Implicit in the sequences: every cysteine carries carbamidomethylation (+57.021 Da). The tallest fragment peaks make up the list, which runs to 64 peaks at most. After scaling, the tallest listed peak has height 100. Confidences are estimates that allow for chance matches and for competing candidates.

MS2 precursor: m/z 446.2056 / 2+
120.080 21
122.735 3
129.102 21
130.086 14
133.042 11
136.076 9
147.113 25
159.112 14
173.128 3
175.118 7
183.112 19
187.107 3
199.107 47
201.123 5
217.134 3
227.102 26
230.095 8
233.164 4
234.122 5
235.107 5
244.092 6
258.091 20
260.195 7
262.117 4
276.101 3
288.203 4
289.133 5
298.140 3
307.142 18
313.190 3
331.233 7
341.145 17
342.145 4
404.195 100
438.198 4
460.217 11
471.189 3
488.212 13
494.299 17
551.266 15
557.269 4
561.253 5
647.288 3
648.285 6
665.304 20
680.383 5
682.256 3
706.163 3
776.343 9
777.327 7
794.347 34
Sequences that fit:
#1 PENFPCK, secure
Elemental formula: C39H58N10O12S | Precursor mass error: +1.1 ppm | Bonds covered: 6 of 6 | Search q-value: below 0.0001 | Protein: Plasminogen (PLG, P00747) | Location: 311-317 | Species: Homo sapiens | Observed mass: 890.397 Da | Termini: one end was not made by the enzyme
Labelled peaks: [(147.113, "y1"), (307.142, "y2"), (404.195, "y3"), (551.266, "y4"), (665.304, "y5"), (794.347, "y6"), (227.102, "b2"), (341.145, "b3"), (488.212, "b4"), (129.102, "y1-H2O"), (130.086, "y1-NH3"), (289.133, "y2-H2O"), (648.285, "y5-NH3"), (776.343, "y6-H2O"), (777.327, "y6-NH3"), (471.189, "b4-NH3"), (199.107, "a2"), (460.217, "a4"), (230.095, "PC-CO internal"), (234.122, "NF-CO internal"), (244.092, "EN internal"), (258.091, "PC internal"), (262.117, "NF internal"), (120.080, "imm F"), (133.042, "imm C(cam)")]

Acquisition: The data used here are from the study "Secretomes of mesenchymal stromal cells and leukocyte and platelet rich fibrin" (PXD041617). The sample was taken from Homo sapiens. The sample: material: L-PRF conditioned medium; extract: conditioned medium, 3 kDa ultrafiltration. Proteolytic enzyme: trypsin. The instrument was LTQ Orbitrap Elite, and the fragmentation method was HCD.